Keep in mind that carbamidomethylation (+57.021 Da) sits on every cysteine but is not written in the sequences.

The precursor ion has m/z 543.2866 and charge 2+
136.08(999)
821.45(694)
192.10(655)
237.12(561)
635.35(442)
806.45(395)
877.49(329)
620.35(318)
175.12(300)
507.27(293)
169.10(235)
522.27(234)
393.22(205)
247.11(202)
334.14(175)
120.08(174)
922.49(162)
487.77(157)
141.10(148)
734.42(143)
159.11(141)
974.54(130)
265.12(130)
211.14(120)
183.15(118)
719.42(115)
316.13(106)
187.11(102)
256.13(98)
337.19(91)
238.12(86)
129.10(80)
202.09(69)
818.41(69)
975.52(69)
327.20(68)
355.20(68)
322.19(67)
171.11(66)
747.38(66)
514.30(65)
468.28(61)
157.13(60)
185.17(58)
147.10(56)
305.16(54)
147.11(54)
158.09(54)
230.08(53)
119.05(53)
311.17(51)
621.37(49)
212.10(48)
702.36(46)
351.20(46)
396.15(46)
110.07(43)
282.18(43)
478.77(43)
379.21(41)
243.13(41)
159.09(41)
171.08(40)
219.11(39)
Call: YTSVLEAFR
Est. probability: 99%
Formula: C50H76N12O15
Monoisotopic mass: 1084.5553 Da
Mass error: +3.1 ppm
Explained intensity: 52%
Residues the ladder does not order: none
Interpreted peaks: {"136.08": "Y immonium", "821.45": "y7", "237.12": "a2", "635.35": "y5", "175.12": "y1", "169.10": "internal-SV-H2O", "522.27": "y4", "393.22": "y3", "247.11": "b2-H2O", "334.14": "b3-H2O", "120.08": "F immonium", "922.49": "y8", "734.42": "y6", "159.11": "internal-SV-CO", "265.12": "b2", "187.11": "internal-SV", "322.19": "y2", "305.16": "y2-NH3", "158.09": "y1-NH3", "243.13": "internal-LE", "219.11": "internal-AF"}

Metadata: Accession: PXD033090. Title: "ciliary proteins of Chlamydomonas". Organism of origin: Chlamydomonas reinhardtii. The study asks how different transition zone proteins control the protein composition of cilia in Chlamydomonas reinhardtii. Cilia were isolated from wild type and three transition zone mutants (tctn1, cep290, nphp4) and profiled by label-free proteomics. Recorded for this sample: strain: 21gr (CC-1690, mt+); genotype: wild type; material: cilia. Enzyme used for proteolysis: trypsin. Instrument: Q Exactive HF, HCD.